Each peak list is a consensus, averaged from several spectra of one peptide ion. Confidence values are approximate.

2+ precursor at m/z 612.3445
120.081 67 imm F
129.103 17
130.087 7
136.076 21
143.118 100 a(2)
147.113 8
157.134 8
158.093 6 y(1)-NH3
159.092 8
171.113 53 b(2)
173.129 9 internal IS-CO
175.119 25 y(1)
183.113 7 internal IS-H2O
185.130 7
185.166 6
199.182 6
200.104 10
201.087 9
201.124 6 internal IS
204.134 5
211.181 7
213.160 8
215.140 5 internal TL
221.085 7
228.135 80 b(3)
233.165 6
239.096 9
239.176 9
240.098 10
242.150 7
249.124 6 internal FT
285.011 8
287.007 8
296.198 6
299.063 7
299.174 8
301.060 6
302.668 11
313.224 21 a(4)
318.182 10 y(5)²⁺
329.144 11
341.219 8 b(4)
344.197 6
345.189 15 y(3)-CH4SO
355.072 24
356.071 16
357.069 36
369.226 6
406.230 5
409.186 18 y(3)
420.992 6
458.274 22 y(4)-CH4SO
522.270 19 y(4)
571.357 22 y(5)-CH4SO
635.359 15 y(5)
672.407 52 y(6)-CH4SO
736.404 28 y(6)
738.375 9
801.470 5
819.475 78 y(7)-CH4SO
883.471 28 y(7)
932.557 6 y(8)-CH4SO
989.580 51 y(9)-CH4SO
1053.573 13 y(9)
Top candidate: AVGLFTLISM[Oxidation]R
ID confidence: 99%
Modifications: oxidation on M10
Calculated monoisotopic mass: 1222.6744 Da
Explained intensity: 69%
Bond coverage: 8 of 10
Protein's organism: Escherichia coli
Order taken from the database: A1-V2, S9-M10

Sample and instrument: Derived from Escherichia coli. Fragment ions were generated by HCD.